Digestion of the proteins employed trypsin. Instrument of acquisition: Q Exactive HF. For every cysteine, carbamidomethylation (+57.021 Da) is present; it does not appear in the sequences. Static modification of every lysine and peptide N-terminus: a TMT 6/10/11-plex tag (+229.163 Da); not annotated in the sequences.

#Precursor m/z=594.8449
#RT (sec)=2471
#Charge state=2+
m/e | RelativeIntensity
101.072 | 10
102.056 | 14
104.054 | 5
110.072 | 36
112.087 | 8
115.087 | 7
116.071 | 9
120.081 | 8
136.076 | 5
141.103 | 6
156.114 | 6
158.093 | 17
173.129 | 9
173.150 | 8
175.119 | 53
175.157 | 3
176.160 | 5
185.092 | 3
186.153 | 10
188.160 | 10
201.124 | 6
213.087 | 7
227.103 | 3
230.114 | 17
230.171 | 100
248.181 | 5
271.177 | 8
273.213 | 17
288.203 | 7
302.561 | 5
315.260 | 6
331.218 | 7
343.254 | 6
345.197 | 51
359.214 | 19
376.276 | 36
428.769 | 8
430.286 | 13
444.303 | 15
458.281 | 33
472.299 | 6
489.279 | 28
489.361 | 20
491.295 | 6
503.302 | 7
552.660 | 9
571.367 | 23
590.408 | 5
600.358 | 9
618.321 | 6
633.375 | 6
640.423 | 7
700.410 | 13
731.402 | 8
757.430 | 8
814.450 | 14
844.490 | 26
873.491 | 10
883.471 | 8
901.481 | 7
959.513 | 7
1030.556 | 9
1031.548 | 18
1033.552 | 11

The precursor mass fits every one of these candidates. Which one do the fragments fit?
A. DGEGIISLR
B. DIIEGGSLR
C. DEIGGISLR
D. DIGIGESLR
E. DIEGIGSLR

(B)

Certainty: 0.99
Matched peaks:
  102.056 E immonium
  112.087 R-NH3 immonium
  158.093 y1-NH3
  175.119 y1
  230.171 whole tag
  271.177 y2-NH3
  288.203 y2
  345.197 b1
  430.286 a2
  458.281 b2
  489.279 y5
  571.367 b3
  618.321 y6
  700.410 b4
  731.402 y7
  757.430 b5
  814.450 b6
  844.490 y8
  873.491 a7
  883.471 b7-H2O
  901.481 b7